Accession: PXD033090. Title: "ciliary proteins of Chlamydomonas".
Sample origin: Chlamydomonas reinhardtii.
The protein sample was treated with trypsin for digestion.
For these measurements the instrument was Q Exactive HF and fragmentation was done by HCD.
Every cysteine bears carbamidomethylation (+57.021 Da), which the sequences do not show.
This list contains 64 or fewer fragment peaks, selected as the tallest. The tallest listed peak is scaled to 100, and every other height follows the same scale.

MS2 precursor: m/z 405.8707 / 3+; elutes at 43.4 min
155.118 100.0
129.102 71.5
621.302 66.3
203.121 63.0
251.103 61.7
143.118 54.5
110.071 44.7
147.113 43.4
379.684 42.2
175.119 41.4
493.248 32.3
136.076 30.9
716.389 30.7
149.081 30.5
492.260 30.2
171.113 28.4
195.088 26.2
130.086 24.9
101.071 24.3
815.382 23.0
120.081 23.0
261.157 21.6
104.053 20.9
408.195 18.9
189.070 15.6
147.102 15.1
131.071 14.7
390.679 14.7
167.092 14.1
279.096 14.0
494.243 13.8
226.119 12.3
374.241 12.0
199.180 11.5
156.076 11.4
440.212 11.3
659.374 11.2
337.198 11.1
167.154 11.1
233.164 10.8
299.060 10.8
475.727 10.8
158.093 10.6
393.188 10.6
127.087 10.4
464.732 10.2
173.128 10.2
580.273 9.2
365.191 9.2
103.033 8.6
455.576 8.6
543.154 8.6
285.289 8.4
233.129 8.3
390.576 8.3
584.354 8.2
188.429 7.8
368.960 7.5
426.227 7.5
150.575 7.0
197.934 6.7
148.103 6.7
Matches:
#1 VMGLGHEVSMR [confident]
Mods: none
Mass error: +0.2 ppm
Intensity explained: 31%
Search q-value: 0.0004
Source protein: Cilia- and flagella-associated protein 43 (CHLRE_08g374700v5, A0A2K3DHL8)
Stretches of unproven order: V1-M2, S9-M10
Fragment matches:
* 104.05 = immonium M
* 110.07 = immonium H
* 158.09 = y1-NH3+
* 175.12 = y1+
* 203.12 = a2+
* 365.19 = internal GLGH
* 379.68 = y6++
* 393.19 = y3+
* 408.20 = y7++
* 464.73 = y8++
* 492.26 = y4+
* 493.25 = y9++
* 621.30 = y5+
* 815.38 = y7+